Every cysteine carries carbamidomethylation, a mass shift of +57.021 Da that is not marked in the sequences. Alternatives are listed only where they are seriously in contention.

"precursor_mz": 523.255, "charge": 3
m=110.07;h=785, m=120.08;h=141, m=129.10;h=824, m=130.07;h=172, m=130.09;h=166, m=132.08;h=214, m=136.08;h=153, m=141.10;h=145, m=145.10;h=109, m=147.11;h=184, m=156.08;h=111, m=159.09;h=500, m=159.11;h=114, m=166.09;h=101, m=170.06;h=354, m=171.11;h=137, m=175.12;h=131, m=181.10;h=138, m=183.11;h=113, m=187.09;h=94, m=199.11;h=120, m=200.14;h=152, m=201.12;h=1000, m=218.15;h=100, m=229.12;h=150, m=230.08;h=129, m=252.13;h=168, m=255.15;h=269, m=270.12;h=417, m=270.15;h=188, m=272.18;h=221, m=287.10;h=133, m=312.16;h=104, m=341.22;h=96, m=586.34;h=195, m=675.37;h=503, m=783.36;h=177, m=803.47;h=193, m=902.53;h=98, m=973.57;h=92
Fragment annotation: 270.12 [y2+]; 783.36 [y7+]; 272.18 [a2+]; 287.10 [int(NDG)]; 110.07 [imm H]; 159.09 [imm W]
Putative peptide: WLNDGAKPTDTVHN
Est. probability: 60%
Precursor neutral mass: 1566.743 Da

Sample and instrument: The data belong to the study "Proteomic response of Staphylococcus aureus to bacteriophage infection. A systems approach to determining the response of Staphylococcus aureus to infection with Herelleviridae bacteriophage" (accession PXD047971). Species of origin: Staphylococcus aureus. The sample: strain: SA191REV (sequence type 239); material: cells; medium: LB. Protease used: trypsin. MS instrument: Q Exactive HF.